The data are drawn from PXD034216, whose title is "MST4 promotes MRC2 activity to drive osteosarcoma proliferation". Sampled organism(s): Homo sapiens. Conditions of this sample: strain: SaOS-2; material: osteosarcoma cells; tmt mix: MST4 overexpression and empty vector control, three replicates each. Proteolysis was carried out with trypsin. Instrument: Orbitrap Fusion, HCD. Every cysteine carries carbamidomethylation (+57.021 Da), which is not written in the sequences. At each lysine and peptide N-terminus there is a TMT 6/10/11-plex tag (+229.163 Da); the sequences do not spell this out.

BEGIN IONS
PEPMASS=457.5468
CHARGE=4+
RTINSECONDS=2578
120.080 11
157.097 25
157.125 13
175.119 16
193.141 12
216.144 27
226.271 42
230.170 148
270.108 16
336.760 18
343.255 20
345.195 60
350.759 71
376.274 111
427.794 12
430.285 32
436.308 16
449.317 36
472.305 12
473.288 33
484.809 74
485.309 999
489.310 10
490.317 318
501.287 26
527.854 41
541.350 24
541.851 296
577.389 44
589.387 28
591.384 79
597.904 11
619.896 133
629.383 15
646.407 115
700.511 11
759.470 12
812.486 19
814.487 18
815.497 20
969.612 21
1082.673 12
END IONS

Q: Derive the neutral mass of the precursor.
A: Multiplying (m/z − 1.00728) by 4 gives a neutral mass of 1826.158 Da.

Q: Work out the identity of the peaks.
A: 376.274 is y1 +K | 490.317 is y2 +N | 589.387 is y3 +V | 646.407 is y4 +G | 343.255 is b1 +L | 700.511 is b2 +K | 350.759 is b2(2+) | 427.794 is b4(2+) +PG | 969.612 is b5 +D | 485.309 is b5(2+) | 541.851 is b6(2+) +L | 591.384 is b7(2+) +V | 619.896 is b8(2+) +G | 472.305 is y2-H2O | 473.288 is y2-NH3 | 629.383 is y4-NH3 | 157.097 is internal VG | 270.108 is internal PGD | 230.170 is intact tag

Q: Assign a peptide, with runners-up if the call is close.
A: LKPGDLVGVNK, almost certain, 99%

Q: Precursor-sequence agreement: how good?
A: The error is -0.9 ppm relative to the theoretical m/z of 457.5472.

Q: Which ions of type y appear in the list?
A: y1, y2, y3 and y4.

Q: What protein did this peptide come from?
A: 26S proteasome regulatory subunit 6A (PSMC3, P17980), residues 145 to 155.